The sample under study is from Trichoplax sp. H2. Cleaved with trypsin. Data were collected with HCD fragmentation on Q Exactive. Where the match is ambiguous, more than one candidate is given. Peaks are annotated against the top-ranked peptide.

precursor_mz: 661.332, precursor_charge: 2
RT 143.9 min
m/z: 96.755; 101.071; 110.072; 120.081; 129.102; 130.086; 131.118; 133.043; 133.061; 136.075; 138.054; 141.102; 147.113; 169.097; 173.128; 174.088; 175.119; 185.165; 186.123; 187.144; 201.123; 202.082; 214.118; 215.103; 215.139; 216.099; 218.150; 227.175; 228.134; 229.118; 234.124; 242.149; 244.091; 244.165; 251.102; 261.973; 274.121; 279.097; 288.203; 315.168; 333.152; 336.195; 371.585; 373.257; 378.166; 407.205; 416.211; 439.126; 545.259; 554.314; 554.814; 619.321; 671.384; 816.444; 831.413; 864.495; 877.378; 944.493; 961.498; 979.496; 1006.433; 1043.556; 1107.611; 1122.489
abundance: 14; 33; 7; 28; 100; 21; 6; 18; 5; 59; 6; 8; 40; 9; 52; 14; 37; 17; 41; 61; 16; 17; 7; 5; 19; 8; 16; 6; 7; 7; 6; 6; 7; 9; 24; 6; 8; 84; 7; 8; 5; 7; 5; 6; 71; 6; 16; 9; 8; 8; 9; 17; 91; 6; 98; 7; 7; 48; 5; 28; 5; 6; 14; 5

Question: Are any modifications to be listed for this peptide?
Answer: Yes, record carbamidomethylation on C5.

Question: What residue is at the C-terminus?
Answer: Arginine, symbol R.

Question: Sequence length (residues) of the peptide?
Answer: Number of residues: 11.

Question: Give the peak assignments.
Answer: 101.071 is Imm-Q, 133.043 is Imm-C(cam), 136.075 is Imm-Y, 175.119 is y1+, 215.103 is internal DV, 228.134 is internal VQ, 251.102 is a2+, 274.121 is internal IC[Carbamidomethyl], 279.097 is b2+, 336.195 is y6++, 378.166 is b3+, 407.205 is y7-H2O++, 416.211 is y7++, 671.384 is y6+, 831.413 is y7+, 944.493 is y8+, 1043.556 is y9+

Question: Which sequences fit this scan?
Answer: YDVIC[Carbamidomethyl]PVQTAR
Probability: 99%
Not ruled out: none found

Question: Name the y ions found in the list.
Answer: y1, y6, y7, y8 and y9.

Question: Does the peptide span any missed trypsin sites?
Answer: Count: 0.